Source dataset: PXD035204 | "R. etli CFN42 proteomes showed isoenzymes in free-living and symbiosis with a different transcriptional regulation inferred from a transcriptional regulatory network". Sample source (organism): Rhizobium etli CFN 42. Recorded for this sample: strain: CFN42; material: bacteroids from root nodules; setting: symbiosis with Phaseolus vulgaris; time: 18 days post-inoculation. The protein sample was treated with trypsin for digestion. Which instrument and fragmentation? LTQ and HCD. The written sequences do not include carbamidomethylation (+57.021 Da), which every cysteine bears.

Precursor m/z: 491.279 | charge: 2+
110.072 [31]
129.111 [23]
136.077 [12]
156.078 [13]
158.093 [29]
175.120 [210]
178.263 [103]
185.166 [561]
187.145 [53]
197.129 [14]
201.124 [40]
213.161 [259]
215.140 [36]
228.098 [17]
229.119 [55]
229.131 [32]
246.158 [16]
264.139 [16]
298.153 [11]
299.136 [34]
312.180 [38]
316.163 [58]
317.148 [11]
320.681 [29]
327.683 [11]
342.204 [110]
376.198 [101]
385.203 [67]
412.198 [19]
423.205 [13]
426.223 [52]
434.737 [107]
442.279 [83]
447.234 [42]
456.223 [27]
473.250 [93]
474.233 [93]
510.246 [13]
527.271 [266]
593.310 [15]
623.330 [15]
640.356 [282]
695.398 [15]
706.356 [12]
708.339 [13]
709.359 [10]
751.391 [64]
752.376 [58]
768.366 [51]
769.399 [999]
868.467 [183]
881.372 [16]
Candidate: IVEITNHR (firm)
Chemical formula: C42H72N14O13; Intensity explained: 81%; Organism: Rhizobium etli; Order not shown by the fragments: none
Peaks accounted for: 110.072 imm(H), 158.093 y1-17, 175.120 y1, 185.166 a2, 187.145 IT-28 internal, 197.129 IT-18 internal, 201.124 VE-28 internal, 213.161 b2, 215.140 IT internal, 229.119 VE internal, 264.139 y4^2+, 312.180 y2, 320.681 y5^2+, 342.204 b3, 376.198 y6-18^2+, 385.203 y6^2+, 426.223 y3, 434.737 y7^2+, 510.246 y4-17, 527.271 y4, 623.330 y5-17, 640.356 y5, 751.391 y6-18, 752.376 y6-17, 769.399 y6, 868.467 y7